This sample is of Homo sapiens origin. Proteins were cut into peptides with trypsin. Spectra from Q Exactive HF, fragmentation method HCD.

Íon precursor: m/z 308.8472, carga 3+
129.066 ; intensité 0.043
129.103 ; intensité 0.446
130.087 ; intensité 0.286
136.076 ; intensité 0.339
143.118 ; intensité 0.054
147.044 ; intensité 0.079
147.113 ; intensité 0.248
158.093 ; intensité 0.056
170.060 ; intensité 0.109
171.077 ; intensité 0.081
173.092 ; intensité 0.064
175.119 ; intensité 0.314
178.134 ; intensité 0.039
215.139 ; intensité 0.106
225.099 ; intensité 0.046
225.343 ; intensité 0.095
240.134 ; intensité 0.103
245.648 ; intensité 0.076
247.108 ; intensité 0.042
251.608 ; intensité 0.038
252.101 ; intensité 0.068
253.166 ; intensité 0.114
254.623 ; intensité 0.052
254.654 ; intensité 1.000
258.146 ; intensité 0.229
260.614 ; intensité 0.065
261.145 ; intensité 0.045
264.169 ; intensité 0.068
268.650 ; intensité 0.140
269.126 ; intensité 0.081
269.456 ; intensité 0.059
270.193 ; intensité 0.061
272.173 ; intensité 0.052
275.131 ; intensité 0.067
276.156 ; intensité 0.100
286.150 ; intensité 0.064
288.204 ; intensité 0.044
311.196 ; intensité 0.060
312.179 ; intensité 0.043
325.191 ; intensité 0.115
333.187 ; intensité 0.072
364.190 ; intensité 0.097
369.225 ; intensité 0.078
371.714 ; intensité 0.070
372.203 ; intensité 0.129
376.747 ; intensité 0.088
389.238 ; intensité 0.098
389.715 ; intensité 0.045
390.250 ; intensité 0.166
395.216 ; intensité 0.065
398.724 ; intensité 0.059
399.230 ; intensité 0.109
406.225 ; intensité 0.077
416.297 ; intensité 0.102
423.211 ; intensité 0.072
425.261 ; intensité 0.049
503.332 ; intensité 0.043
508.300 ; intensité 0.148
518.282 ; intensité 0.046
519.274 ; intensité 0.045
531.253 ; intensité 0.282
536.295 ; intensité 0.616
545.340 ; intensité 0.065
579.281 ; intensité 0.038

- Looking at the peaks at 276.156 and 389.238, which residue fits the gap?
  Gap of 113.082 observed, consistent with residue mass 113.084 for leucine or isoleucine (L/I).

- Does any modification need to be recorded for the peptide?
  No, nothing to report.

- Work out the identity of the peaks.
  536.30 b4; 129.10 y1-H2O; 130.09 y1-NH3; 147.11 y1; 258.15 y2-H2O; 508.30 a4; 268.65 b4²⁺; 325.19 b5²⁺; 253.17 b2-NH3; 399.23 b3; 276.16 y2; 389.24 y3; 406.23 y6²⁺; 423.21 internal-REH; 270.19 b2; 518.28 b4-H2O; 519.27 b4-NH3; 389.72 b6²⁺

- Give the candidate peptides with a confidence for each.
  IREHLEK
Est. probability: 90%

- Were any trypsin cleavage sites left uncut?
  Missed cleavages: 1; C-terminal to R2.

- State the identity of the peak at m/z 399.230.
  The peak at m/z 399.230 is the ion b3, which here means the first 3 residues (IRE), charge 1+.

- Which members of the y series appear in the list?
  y1, y2, y3 and y6.

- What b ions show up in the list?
  b2, b3, b4, b5 and b6.